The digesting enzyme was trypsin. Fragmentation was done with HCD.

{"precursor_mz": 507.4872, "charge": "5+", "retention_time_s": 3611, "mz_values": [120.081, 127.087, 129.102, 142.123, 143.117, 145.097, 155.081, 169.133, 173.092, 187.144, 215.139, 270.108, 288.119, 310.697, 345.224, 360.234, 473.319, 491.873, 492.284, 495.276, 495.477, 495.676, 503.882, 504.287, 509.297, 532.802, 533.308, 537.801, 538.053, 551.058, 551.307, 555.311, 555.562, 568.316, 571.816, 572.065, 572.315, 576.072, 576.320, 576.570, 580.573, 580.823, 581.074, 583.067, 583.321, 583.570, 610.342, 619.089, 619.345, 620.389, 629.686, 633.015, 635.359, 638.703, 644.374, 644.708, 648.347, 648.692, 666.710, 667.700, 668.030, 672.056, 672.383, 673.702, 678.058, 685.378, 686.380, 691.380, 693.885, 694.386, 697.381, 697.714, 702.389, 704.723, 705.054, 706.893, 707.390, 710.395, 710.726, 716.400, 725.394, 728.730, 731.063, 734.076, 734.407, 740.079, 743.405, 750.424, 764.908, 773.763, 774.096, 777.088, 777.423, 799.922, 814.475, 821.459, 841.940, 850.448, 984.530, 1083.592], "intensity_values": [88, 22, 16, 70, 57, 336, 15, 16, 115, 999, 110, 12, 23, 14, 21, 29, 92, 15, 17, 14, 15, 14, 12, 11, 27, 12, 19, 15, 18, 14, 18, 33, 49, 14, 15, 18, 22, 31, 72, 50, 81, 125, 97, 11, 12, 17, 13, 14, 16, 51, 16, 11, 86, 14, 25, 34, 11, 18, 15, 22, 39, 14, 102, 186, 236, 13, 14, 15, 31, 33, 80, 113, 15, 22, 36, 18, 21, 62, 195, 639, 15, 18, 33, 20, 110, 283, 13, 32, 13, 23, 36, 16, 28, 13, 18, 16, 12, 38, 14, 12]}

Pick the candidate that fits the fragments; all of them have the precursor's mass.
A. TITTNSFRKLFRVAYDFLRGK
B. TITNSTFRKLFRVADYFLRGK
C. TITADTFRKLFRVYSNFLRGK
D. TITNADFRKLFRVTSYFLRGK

Candidate C.

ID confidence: firm
Assigned peaks:
187.144  a2
716.400  y17³⁺
145.097  int. TA-CO
740.079  y18³⁺
678.058  y16³⁺
173.092  int. TA
215.139  b2
473.319  y4
120.081  imm F
620.389  y5
774.096  y19³⁺ M+1
644.708  y15³⁺ M+1
694.386  y11²⁺ M+1
750.424  y12²⁺
693.885  y11²⁺
360.234  y3
777.423  b19³⁺
644.374  y15³⁺
288.119  int. TAD
773.763  y19³⁺
814.475  y13²⁺
129.102  y1-H2O
821.459  y7
725.394  b18³⁺
155.081  int. TA-H2O
310.697  y5²⁺
984.530  y8
685.378  y11-NH3²⁺
270.108  int. TAD-H2O
1083.592  y9
503.882  precursor-H2O⁵⁺